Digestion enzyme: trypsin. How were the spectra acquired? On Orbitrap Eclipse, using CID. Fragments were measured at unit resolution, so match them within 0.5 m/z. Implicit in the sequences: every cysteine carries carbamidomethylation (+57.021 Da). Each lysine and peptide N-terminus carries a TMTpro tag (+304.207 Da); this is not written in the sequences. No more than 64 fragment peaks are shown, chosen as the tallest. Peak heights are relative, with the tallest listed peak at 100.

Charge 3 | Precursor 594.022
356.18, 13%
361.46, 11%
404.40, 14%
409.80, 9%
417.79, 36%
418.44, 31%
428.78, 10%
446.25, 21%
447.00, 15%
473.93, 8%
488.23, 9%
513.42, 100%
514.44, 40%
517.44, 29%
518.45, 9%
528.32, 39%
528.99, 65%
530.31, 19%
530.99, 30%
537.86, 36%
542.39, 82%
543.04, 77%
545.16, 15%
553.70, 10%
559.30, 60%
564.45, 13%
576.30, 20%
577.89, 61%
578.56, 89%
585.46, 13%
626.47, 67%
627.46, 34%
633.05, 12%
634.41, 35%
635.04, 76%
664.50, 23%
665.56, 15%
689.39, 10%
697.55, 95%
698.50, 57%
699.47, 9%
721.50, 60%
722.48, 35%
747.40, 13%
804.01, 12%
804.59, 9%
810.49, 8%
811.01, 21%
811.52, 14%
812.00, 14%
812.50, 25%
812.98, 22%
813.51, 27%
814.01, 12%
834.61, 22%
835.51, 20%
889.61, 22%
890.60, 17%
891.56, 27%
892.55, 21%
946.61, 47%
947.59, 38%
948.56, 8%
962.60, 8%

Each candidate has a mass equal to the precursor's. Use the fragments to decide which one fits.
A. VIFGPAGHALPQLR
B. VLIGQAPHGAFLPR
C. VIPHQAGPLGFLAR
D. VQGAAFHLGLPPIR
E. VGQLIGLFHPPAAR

Choose A, VIFGPAGHALPQLR. The counts of b and y ions that match are 21 for A, 5 for B, 3 for C, 5 for D and 3 for E.

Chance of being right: 0.99
Peak identities:
513.42 y4+
626.47 y5+
697.55 y6+
834.61 y7+
417.79 y7++
891.56 y8+
446.25 y8++
962.60 y9+
530.31 y10++
559.30 y11++
404.40 b1+
517.44 b2+
664.50 b3+
721.50 b4+
889.61 b6+
946.61 b7+
473.93 b7++
542.39 b8++
577.89 b9++
634.41 b10++
514.44 y4+ M+1
518.45 b2+ M+1
627.46 y5+ M+1
698.50 y6+ M+1
722.48 b4+ M+1